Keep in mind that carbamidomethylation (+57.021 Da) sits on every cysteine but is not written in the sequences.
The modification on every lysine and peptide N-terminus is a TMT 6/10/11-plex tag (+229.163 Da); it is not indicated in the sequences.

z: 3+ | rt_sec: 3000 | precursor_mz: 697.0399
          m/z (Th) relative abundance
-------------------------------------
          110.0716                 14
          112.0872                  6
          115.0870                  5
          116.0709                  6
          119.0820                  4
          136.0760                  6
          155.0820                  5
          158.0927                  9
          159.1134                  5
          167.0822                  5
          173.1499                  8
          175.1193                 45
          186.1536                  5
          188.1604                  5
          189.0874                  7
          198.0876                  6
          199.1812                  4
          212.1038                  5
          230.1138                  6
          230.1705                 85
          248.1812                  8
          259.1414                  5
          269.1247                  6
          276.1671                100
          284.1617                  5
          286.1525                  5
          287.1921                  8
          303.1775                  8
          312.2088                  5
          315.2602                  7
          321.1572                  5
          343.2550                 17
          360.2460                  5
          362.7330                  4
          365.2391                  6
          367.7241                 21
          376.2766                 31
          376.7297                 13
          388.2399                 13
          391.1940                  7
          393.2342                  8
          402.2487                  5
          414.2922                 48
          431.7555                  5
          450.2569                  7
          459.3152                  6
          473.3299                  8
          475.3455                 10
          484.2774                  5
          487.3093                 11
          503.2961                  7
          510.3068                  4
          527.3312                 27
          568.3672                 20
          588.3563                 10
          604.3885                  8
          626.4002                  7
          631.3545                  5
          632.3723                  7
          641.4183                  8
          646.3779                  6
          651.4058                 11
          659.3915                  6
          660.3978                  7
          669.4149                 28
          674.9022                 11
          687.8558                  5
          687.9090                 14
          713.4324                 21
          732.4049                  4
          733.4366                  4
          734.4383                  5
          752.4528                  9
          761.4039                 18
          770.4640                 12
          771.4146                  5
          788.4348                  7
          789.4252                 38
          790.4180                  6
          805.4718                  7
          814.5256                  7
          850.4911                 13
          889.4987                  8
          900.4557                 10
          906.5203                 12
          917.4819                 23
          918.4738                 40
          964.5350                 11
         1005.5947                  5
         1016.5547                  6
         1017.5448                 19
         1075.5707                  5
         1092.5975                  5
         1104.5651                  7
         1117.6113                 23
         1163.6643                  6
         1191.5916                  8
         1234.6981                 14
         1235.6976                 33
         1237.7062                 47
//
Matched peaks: tag ion (230.1705), b_2 (414.2922), y_1 (175.1193), y_8 (918.4738), y_7 (789.4252), b_5 (669.4149), b_4 (568.3672), y_9 (1017.5448), b_1 (343.2550), b_6 (770.4640), b_5-H2O (651.4058), y_8-H2O (900.4557), b_6-H2O (752.4528), y_1-NH3 (158.0927), y_11 (1191.5916), a_5 (641.4183), y_2 (303.1775), a_1 (315.2602), y_4 (503.2961), y_10 (1104.5651), immonium R-NH3 (112.0872), y_3 (402.2487), y_5 (631.3545), y_7-H2O (771.4146), y_2-NH3 (286.1525), y_6 (732.4049)
Candidate: IAPGTTQSSVQ(deam)GTQTVQR
Conf.: 0.90
Competing matches: IAPGTTQ(deam)SSVQGTQTVQR (0.05)
Localization is not certain.
Calculated monoisotopic mass: 2088.1014 Da | Share of listed intensity explained: 37% | Backbone bonds with an ion: 16 of 17 | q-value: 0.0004 | From protein: LD15904p (pzg, Q9VP57) | Location: 216-233 | Protein's organism: Drosophila melanogaster | Precursor neutral mass: 2088.098 Da | Order not shown by the fragments: P3-G4

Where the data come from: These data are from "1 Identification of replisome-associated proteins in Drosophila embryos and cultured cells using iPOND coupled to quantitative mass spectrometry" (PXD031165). The biological source of the sample is Drosophila melanogaster. Sample details: extract: iPOND streptavidin pull-down of EdU-labelled nascent chromatin; multiplexed conditions: EdU pulse and thymidine chase replicates. Proteolysis: trypsin. Acquired with HCD fragmentation.